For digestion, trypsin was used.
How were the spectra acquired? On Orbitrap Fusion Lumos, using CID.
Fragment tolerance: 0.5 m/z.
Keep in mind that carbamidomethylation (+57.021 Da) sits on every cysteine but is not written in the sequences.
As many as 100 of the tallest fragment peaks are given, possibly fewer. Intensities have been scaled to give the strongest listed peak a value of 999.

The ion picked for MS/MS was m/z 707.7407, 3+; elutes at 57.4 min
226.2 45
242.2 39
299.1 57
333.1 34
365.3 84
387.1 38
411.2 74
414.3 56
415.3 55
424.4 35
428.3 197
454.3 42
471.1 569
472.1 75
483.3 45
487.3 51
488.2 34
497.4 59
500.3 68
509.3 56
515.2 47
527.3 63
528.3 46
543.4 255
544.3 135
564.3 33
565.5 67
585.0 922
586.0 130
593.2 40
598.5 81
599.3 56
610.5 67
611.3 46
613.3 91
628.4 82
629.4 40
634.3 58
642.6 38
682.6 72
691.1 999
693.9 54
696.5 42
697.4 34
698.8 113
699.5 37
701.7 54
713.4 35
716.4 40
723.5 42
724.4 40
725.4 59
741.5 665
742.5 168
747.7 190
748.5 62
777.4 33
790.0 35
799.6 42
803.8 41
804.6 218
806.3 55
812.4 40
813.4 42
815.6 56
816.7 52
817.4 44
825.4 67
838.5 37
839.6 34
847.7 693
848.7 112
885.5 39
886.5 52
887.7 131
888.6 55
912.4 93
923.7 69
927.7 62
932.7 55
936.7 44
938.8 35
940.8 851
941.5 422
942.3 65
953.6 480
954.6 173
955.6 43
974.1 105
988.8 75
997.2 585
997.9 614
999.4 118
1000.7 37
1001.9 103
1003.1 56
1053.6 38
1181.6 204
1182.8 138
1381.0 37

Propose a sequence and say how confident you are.
KLGESLLPDIDQLRPISAR [almost certain, 99%]

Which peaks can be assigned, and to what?
242.2: b2+ | 333.1: y3+ | 428.3: b4+ | 471.1: y8++ | 515.2: b5+ | 543.4: y5+ | 585.0: y10++ | 628.4: b6+ | 629.4: b6+ isotope | 642.6: y11++ | 691.1: y12++ | 699.5: y6+ | 723.5: b7-H2O+ | 741.5: b7+ | 742.5: b7+ isotope | 747.7: y13++ | 790.0: b14++ | 847.7: y15++ | 912.4: y16++ | 940.8: y17++ | 953.6: b9+ | 954.6: b9+ isotope | 974.1: b18++ | 997.2: y18++ | 1181.6: b11+ | 1182.8: b11+ isotope

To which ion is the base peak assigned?
The peak at m/z 691.1 belongs to y12++, i.e. the last 12 residues (PDIDQLRPISAR), charge 2+.

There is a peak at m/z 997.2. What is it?
m/z 997.2 corresponds to y18++, i.e. the last 18 residues (LGESLLPDIDQLRPISAR), charge 2+.

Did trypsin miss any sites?
It contains 1, located after K1.